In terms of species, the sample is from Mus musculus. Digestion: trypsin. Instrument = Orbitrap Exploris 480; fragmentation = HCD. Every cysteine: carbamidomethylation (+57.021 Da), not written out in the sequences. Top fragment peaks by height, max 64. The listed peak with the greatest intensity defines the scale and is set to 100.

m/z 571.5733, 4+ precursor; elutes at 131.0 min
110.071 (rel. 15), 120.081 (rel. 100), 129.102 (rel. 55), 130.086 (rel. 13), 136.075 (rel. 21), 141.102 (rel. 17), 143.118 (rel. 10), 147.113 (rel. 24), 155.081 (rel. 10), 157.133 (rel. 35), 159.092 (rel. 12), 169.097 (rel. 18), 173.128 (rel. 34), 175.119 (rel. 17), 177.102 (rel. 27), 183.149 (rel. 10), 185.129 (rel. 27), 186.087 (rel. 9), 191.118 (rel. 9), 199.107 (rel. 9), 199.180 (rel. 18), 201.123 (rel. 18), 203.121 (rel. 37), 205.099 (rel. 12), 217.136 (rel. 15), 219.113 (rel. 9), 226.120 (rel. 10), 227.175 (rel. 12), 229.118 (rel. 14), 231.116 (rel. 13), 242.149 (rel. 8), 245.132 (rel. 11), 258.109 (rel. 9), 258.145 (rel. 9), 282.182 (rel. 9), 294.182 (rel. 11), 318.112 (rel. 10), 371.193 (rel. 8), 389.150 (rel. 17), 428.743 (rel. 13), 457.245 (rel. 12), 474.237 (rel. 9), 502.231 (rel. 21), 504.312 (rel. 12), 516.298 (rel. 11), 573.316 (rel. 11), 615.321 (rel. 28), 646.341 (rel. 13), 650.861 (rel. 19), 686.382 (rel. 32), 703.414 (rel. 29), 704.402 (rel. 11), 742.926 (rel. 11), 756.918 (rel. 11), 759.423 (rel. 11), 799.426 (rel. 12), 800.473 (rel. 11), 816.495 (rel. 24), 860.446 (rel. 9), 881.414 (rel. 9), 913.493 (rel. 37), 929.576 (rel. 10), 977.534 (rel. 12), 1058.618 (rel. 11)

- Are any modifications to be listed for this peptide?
  The answer is no.

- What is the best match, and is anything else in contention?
  MADAIILAIAGGQELLAQTQKK
Reliability: 0.99
Other contenders: -

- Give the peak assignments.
  129.102 -> y1-H2O | 686.382 -> y13 2+ | 703.414 -> y6 | 615.321 -> b6 | 816.495 -> y7 | 147.113 -> y1 | 502.231 -> b5 | 650.861 -> y12 2+ | 389.150 -> b4 | 130.086 -> y1-NH3 | 504.312 -> y4 | 799.426 -> b8 | 742.926 -> y14 2+ | 1058.618 -> y9 | 318.112 -> b3 | 929.576 -> y8 | 258.109 -> int ADA | 186.087 -> int AGG | 474.237 -> a5 | 371.193 -> int QEL | 242.149 -> int IAG

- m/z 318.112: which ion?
  The peak at m/z 318.112 is the ion b3, which here means the first 3 residues (MAD), charge 1+.